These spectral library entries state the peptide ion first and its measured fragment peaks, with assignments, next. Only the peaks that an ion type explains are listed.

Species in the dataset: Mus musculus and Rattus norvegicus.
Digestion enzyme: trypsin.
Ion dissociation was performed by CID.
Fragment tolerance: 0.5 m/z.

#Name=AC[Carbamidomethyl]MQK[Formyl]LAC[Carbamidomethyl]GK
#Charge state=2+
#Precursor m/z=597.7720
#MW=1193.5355
# Peak m/z | int | label
186.15 | 2.2 | y2-H2O
204.01 | 10.8 | a2 or y2
214.99 | 14.3 | b2-NH3
232.01 | 23.1 | b2
363.10 | 7.0 | b3
364.19 | 39.3 | y3
435.20 | 61.0 | y4
482.20 | 24.2 | y8(2+)
491.13 | 7.5 | b4
548.27 | 64.7 | y5
562.27 | 33.0 | y9(2+)
629.22 | 4.7 | b5-H2O
630.29 | 5.1 | b5-NH3
647.30 | 20.4 | b5
704.42 | 63.1 | y6
760.34 | 22.4 | b6
815.43 | 9.8 | y7-NH3
831.36 | 23.7 | b7
832.41 | 52.9 | y7
963.47 | 100.0 | y8
964.42 | 2.5 | y8 13C
991.42 | 20.4 | b8
END
Certainty: fairly confident

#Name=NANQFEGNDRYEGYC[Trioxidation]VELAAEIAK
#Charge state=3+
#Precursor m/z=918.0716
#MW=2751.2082
# Peak m/z | int | label
460.33 | 5.0 | y4
531.38 | 9.3 | y5
575.37 | 5.7 | b5
602.39 | 10.9 | y6
704.39 | 4.4 | b6
715.45 | 22.4 | y7
716.50 | 3.9 | y7 13C
720.02 | 8.1 | b12(2+)
748.73 | 10.7 | b13(2+)
804.00 | 4.5 | y14(2+)
830.08 | 47.9 | b14(2+)
844.48 | 100.0 | y8
845.48 | 28.4 | y8 13C
943.64 | 10.0 | y9
944.66 | 5.3 | y9 13C
955.23 | 25.7 | b16(2+)
990.58 | 5.9 | b9
1019.65 | 10.3 | b17(2+)
1025.13 | 9.6 | y18(2+)
1076.25 | 8.1 | b18(2+)
1089.49 | 12.5 | y19(2+)
1094.72 | 13.7 | y10
1095.65 | 4.8 | y10 13C
1111.87 | 12.6 | b19(2+)
1163.21 | 7.2 | y20(2+)
1211.55 | 3.8 | b21(2+)
1303.70 | 9.5 | b23(2+)
1309.60 | 6.2 | b11
1314.59 | 7.6 | y12
1315.70 | 3.5 | y12 13C
END
Certainty: fairly confident